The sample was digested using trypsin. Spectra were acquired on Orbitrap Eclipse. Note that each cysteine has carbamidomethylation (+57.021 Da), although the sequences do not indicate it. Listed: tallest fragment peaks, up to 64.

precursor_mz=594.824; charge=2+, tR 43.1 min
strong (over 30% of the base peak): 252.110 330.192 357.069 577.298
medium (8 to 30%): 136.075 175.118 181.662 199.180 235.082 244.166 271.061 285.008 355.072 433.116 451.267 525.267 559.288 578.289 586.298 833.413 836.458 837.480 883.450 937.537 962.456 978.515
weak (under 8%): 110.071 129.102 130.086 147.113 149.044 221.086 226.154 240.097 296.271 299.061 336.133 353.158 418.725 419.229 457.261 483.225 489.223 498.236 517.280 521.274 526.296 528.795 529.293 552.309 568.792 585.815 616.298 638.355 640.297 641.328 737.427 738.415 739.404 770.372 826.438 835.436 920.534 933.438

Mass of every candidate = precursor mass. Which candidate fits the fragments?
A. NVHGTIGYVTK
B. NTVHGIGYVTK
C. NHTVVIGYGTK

C; NHTVVIGYGTK. Compare the matched b and y ions: 1 for A, 2 for B and 7 for C.

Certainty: 99%
Fragment ions: 110.071 [Imm-H], 129.102 [y1-H2O], 130.086 [y1-NH3], 136.075 [Imm-Y], 147.113 [y1], 235.082 [b2-NH3], 252.110 [b2], 336.133 [b3-NH3], 353.158 [b3], 525.267 [y5], 528.795 [y10-H2O^2], 529.293 [y10-NH3^2], 585.815 [precursor-H2O^2], 638.355 [y6], 737.427 [y7], 937.537 [y9]